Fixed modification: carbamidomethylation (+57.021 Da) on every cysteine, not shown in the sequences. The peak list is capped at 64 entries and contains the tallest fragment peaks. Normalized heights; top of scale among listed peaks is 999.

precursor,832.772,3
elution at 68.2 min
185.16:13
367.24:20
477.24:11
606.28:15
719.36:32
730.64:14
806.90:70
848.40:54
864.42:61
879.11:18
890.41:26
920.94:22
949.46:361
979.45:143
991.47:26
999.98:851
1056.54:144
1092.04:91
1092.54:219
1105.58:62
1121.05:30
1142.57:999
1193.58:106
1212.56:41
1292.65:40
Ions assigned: y4 477.24, y5 +E 606.28, y6 +I 719.36, y7 +E 848.40, y8 +M 979.45, y9 +L 1092.54, y10 +T 1193.58, y11 +V 1292.65, y15²⁺ 864.42, y16²⁺ +L 920.94, y17²⁺ +G 949.46, y18²⁺ +T 999.98, y19²⁺ +I 1056.54, y20²⁺ +A 1092.04, y21²⁺ +T 1142.57, b11 1105.58, y18-NH3²⁺ 991.47, b4-H2O 367.24, a2 185.16
Candidates, best first:
* IVTAITGLDAQVVTLMEIENSTR with a sodium ion in place of a proton (+21.982 Da); the site is not settled | fairly confident
Source protein: Extracellular nuclease (CMN_00751, A0AAI9EJP9)
Residues: 355-377
Measured neutral mass: 2495.294 Da

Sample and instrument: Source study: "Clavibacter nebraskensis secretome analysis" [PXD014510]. The sample material stems from Clavibacter nebraskensis NCPPB 2581. Proteins were cut into peptides with trypsin. Instrument | Q Exactive.